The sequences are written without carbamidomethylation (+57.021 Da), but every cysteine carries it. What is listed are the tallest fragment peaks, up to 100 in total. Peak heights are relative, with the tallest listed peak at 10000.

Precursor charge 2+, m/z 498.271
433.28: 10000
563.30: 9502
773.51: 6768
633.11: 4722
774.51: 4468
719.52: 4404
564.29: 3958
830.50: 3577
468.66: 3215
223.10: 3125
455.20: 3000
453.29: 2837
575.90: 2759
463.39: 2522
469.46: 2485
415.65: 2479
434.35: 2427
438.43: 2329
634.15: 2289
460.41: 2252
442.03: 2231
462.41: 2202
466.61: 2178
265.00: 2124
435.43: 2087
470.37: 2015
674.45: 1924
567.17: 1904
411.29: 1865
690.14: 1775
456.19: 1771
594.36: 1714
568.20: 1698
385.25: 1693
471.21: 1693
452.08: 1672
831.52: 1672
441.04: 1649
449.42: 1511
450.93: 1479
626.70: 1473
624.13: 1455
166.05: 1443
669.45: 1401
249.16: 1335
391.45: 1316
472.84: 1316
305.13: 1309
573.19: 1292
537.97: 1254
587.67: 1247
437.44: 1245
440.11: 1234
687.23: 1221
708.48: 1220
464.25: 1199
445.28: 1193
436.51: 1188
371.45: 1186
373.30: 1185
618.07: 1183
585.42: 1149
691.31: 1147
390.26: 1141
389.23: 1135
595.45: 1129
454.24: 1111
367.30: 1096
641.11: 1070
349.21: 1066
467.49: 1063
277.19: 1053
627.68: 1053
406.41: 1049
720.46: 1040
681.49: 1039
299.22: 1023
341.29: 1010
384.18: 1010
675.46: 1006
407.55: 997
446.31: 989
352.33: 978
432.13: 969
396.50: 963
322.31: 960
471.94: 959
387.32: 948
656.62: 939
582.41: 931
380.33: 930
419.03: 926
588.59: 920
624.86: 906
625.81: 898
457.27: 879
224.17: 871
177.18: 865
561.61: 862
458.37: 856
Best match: LYRPGSVGF
Assignment confidence: 99%
Molecular formula: C47H70N12O12; Monoisotopic mass: 994.5236 Da; Matched intensity: 30%; Bonds covered: 5 of 8; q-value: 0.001; Neutral mass: 994.527 Da; Peptide ends: one end was not made by the enzyme
Peaks accounted for:
y1: 166.05
y2: 223.10
a2: 249.16
b2: 277.19
y3: 322.31
b3: 433.28
b3 isotope: 434.35
y6: 563.30
y6 isotope: 564.29
b6: 674.45
b6 isotope: 675.46
y7: 719.52
y7 isotope: 720.46
b7: 773.51
b8: 830.50
b8 isotope: 831.52

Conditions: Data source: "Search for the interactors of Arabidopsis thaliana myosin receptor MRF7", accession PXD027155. Sampled organism(s): Arabidopsis thaliana. Experimental condition: strain: Col-0; material: whole seedlings; genotype: overexpression of GFP-MRF7; treatment: GFP-Trap pull-down; time: 2 weeks; medium: half-strength MS agar; extract: GFP-Trap co-immunoprecipitate, in-gel trypsin digest. Digestion protease: trypsin. Fragment spectra were generated by CID and measured on LTQ Orbitrap Velos. Fragment m/z values are accurate only to about 0.5.